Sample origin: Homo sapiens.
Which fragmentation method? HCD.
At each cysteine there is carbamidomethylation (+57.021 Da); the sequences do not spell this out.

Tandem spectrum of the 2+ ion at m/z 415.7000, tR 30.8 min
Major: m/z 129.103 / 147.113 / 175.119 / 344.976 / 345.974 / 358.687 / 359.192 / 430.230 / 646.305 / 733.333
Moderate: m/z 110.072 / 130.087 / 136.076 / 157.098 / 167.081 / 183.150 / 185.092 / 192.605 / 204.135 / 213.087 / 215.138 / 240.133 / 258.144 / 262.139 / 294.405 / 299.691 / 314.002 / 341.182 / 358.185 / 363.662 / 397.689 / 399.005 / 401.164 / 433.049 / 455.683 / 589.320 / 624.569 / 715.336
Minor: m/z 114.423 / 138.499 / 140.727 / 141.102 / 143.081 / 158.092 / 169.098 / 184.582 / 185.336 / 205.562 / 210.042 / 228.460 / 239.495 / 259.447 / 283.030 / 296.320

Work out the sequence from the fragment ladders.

The 2+ precursor at m/z 415.7000 corresponds to a neutral mass of 829.385 Da.

We read the y series from the C-terminus, starting from water plus a proton (19.018):
y1 147.113: +128.095 = K
y2 262.139: +115.026 = D
y3 359.192: +97.053 = P
y4 430.230: +71.038 = A
y6 646.305: +216.075 = a gap consistent with D + T, or E + S
y7 733.333: +87.028 = S
Last y ion to whole peptide (MH+): 97.06 = P

From a start of one proton (1.007), the b ions read from the N-terminal end:
b2 185.092: +184.085 = a gap consistent with P + S
b4 401.164: +216.072 = a gap consistent with D + T, or E + S

Combined: PS[216.072 Da]APDK. These steps give only the mass of each gap.

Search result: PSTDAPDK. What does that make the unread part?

Gap 216.072 -> TD (216.075)
The peptide's calculated mass is 829.382 Da.

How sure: confident, 99%
Ion assignments:
- 147.113: y1
- 262.139: y2
- 359.192: y3
- 430.230: y4
- 646.305: y6
- 733.333: y7
- 185.092: b2
- 401.164: b4
- 129.103: y1-H2O
- 130.087: y1-NH3
- 341.182: y3-H2O
- 167.081: b2-H2O
- 157.098: a2
- 258.144: a3
- 141.102: int(AP-CO)
- 169.098: int(AP)
- 213.087: int(PD)